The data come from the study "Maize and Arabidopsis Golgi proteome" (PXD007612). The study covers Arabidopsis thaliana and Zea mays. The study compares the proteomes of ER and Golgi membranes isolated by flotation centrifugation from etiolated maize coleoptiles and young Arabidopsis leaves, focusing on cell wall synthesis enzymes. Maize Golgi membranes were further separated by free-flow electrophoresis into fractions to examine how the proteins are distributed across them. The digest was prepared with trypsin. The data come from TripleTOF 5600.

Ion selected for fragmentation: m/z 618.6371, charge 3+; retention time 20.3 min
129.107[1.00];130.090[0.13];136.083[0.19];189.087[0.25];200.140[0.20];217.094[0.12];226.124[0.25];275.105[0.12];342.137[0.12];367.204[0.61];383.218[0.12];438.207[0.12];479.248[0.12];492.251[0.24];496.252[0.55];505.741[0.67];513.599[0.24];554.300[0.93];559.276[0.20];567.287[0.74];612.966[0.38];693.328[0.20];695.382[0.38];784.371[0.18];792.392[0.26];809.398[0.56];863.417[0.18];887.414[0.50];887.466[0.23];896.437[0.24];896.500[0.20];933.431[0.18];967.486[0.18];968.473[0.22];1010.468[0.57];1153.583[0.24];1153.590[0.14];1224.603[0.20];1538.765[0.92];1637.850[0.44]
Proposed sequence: DTVKDAAGEASNKAEYGK (confidence 0.99)
Modifications: none
Elemental formula: C77H124N22O31
Matched intensity: 64%
Bonds covered: 12 of 17
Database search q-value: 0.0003
Neutral mass: 1852.889 Da
Fragment matches: [(367.204, "y3"), (496.252, "y4"), (567.287, "y5"), (695.382, "y6"), (809.398, "y7"), (896.437, "y8"), (967.486, "y9"), (1153.583, "y11"), (1224.603, "y12"), (1538.765, "y15"), (513.599, "y15^3"), (1637.850, "y16"), (559.276, "b5"), (887.414, "b9"), (129.107, "y1-H2O"), (130.090, "y1-NH3"), (792.392, "y7-NH3"), (189.087, "a2"), (612.966, "precursor-NH3^3"), (200.140, "int. KA"), (492.251, "int. KAEY")]